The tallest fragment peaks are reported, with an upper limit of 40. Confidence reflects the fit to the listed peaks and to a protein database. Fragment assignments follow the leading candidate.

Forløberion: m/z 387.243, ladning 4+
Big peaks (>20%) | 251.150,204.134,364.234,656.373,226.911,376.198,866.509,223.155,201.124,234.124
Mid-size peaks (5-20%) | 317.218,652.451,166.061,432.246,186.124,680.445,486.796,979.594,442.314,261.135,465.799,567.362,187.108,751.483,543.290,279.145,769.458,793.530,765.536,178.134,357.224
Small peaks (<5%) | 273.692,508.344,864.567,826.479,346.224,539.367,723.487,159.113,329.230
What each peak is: y2+ +GK = 204.134 | y3+ +I = 317.218 | y3++ = 159.113 | y4+ +D = 432.246 | y9++ = 486.796 | b2+ +LH = 251.150 | b3+ +L = 364.234 | b8++ = 465.799 | y2-H2O+ = 186.124 | y2-NH3+ = 187.108 | b3-H2O+ = 346.224 | a2+ = 223.155 | internal SL = 201.124 | internal IRS = 357.224 | internal PIIRS = 567.362 | internal PIIRSL = 680.445
Ranked matches:
  LHLPIIRSLADIGK | 99%
Modifications: none
Calculated monoisotopic mass: 1544.9402 Da
Matched intensity: 58%
Bonds covered: 7 of 13
From protein: Anion exchange protein (Q8I8G6)
Protein positions: 233-246
Neutral mass: 1544.943 Da

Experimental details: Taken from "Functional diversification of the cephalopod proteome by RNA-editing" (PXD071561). Organism(s): Doryteuthis pealeii. The study examines how extensive ADAR-mediated RNA editing in the squid Doryteuthis pealeii diversifies its proteome. Recoded peptides were measured by quantitative proteomics, together with acetylation, ADP-ribosylation and ubiquitin enrichments and matching abundance runs, to assess effects on protein stability, localization, modifications and activity. Multi-protease digestion; acetyl-lysine, ADP-ribosylation remnant (snake venom phosphodiesterase) and ubiquitin remnant enrichments with matching abundance runs; LC-MS/MS on an Orbitrap Exploris 480. Protease for the digest: trypsin. How were the spectra acquired? On Orbitrap Exploris 480, using HCD.